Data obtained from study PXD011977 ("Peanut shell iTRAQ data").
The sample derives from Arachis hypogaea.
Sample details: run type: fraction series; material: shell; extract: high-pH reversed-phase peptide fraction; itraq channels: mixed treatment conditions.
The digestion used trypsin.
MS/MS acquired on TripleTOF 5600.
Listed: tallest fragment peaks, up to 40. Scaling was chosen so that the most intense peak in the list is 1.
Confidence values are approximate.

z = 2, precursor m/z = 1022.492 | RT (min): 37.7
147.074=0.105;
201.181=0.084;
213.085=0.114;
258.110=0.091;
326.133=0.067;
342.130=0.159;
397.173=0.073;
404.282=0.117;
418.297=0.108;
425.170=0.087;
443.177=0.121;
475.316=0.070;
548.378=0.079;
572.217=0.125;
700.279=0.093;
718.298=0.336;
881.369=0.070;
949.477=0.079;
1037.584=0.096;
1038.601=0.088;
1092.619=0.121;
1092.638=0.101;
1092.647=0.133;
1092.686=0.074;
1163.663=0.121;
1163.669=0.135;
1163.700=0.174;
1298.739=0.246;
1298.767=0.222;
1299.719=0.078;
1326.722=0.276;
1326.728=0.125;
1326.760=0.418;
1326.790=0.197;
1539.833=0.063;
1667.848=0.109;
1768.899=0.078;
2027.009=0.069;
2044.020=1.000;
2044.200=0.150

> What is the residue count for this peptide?
Residue count: 14.

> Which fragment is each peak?
147.074 is y1 | 718.298 is y6 | 881.369 is y7 | 418.297 is b1 | 1092.638 is b6 | 1163.669 is b7 | 1326.728 is b8 | 1667.848 is b11 | 1768.899 is b12 | 949.477 is b13^2+ | 258.110 is y2-18 | 700.279 is y6-18 | 1298.739 is a8 | 2044.020 is parent | 342.130 is internal PDE | 443.177 is internal PDET | 572.217 is internal PDETE

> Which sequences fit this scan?
(itraq8)-IREFLEAYPDETEQ [secure, 99%]

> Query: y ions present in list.
y1, y6 and y7.